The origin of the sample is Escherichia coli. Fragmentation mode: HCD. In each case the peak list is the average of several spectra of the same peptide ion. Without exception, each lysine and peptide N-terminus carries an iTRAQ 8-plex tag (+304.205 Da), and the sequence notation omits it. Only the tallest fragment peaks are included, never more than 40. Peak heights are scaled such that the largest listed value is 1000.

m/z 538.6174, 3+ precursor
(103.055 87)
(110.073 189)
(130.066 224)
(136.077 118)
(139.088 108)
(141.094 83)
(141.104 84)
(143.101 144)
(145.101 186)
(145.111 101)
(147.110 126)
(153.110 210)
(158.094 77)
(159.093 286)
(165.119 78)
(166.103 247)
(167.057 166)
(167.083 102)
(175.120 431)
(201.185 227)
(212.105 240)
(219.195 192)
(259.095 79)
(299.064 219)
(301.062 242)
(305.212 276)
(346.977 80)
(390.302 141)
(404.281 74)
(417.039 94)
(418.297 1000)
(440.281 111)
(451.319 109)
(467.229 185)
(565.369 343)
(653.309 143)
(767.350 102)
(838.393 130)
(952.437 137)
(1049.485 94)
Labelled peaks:
* 175.120 = y1+
* 467.229 = y3+
* 653.309 = y4+
* 767.350 = y5+
* 838.393 = y6+
* 952.437 = y7+
* 1049.485 = y8+
* 418.297 = b1+
* 565.369 = b2+
* 158.094 = y1-NH3+
* 390.302 = a1+
* 212.105 = int(PN)
* 136.077 = immonium Y
* 159.093 = immonium W
* 305.212 = tag ion
Best match: LFPNANWYER - 0.99
Modified residues: only the fixed ones | Elemental formula: C69[13C]7H108N19[15N]O19 | Share of listed intensity explained: 51% | Cleavages seen: 8 of 9